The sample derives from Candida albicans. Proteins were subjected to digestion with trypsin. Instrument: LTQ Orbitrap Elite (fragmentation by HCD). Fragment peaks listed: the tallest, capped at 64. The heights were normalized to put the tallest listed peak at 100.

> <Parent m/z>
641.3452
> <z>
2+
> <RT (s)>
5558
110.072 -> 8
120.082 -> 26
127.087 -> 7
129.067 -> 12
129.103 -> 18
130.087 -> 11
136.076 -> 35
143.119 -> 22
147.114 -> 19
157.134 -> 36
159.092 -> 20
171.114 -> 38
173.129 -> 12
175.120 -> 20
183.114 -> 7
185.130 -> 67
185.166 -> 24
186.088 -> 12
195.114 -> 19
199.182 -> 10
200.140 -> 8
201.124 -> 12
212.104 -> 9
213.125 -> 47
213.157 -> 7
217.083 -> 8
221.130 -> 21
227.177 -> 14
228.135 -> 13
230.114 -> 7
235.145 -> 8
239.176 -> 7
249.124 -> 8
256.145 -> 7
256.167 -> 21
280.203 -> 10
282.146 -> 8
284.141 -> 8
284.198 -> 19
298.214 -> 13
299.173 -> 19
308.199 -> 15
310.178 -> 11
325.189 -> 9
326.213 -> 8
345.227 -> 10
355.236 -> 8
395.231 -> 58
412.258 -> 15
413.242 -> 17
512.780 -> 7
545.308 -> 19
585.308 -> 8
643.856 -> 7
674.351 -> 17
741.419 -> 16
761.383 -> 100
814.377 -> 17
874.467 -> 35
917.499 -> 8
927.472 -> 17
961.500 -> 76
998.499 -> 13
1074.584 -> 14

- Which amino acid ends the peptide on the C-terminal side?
  K, lysine.

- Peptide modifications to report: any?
  None.

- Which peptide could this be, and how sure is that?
  VALAINDFQYK (90%)

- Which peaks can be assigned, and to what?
  Imm-F 120.08 | y1-18 129.10 | y1-17 130.09 | Imm-Y 136.08 | a2 143.12 | y1 147.11 | b2 171.11 | ALA internal 256.17 | b3 284.20 | LAI internal 298.21 | AIN internal 299.17 | y2 310.18 | b4 355.24 | LAIN internal 412.26 | y4 585.31 | y6 814.38 | y8 998.50